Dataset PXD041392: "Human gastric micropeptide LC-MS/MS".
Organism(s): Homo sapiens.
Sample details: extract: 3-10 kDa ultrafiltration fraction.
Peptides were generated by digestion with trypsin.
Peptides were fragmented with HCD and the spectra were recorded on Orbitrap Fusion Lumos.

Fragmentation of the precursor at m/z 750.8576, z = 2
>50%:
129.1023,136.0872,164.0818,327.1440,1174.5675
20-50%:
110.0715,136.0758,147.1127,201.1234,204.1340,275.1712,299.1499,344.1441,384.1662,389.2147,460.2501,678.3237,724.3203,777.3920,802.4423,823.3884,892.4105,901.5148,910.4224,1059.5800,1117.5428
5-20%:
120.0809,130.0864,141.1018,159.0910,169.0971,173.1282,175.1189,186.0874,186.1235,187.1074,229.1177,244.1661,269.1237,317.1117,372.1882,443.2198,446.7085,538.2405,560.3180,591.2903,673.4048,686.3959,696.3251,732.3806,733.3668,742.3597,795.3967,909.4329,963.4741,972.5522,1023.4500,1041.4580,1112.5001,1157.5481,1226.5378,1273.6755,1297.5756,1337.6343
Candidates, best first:
1. (+26)-HYGPGWVSMANAGK	medium, 75%
Neutral mass: 1499.701 Da
Marked peaks: 110.0715: imm. H | 129.1023: y1-H2O | 130.0864: y1-NH3 | 136.0758: imm. Y | 136.0872: a1 | 147.1127: y1 | 159.0910: imm. W | 164.0818: b1 | 186.0874: int. AN | 186.1235: y2-H2O | 187.1074: y2-NH3 | 204.1340: y2 | 275.1712: y3 | 299.1499: a2 | 327.1440: b2 | 372.1882: y4-NH3 | 384.1662: b3 | 389.2147: y4 | 443.2198: y5-NH3 | 446.7085: b8-H2O++ | 460.2501: y5 | 538.2405: b5 | 591.2903: y6 | 678.3237: y7 | 696.3251: a6 | 724.3203: b6 | 777.3920: y8 | 795.3967: a7 | 823.3884: b7 | 892.4105: b8-H2O | 910.4224: b8 | 963.4741: y9 | 1023.4500: b9-H2O | 1041.4580: b9 | 1112.5001: b10 | 1117.5428: y11 | 1157.5481: y12-NH3 | 1174.5675: y12 | 1226.5378: b11 | 1297.5756: b12 | 1337.6343: y13